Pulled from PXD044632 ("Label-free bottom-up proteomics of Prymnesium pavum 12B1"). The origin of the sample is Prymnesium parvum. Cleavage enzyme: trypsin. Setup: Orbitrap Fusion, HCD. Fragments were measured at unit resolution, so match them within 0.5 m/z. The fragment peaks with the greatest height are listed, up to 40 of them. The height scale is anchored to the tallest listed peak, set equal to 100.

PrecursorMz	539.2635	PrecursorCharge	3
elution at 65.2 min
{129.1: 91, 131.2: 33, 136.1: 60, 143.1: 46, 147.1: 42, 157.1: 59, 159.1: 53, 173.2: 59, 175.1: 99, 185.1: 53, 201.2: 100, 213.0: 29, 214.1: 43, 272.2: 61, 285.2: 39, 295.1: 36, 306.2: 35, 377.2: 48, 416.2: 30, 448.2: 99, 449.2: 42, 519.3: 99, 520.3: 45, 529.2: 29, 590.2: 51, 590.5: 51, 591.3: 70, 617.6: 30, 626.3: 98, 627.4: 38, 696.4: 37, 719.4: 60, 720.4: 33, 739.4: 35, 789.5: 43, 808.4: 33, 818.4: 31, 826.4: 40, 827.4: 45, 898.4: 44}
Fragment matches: {"175.1": "y1", "306.2": "y2", "377.2": "y3", "448.2": "y4", "519.3": "y5", "590.2": "y6", "719.4": "y7", "129.1": "b2", "285.2": "b3", "143.1": "b3^2+", "626.3": "b6", "739.4": "b7", "826.4": "b8", "157.1": "y1-18", "520.3": "y5 isotope", "627.4": "b6 isotope", "720.4": "y7 isotope"}
Top hit: AGREPDLSAEAAAAMR
Posterior probability: 99%
Chemical formula: C65H110N22O24S
Theoretical neutral mass: 1614.7784 Da
Matched intensity: 49%
Bonds covered: 12 of 15
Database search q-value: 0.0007
Protein match: LOV domain-containing protein (AB1Y20_009768, A0AB34K2J2)
Residues: 1642-1657
Taxon: Prymnesium parvum
Order not fixed by the main ion series: A1-G2, E4-D6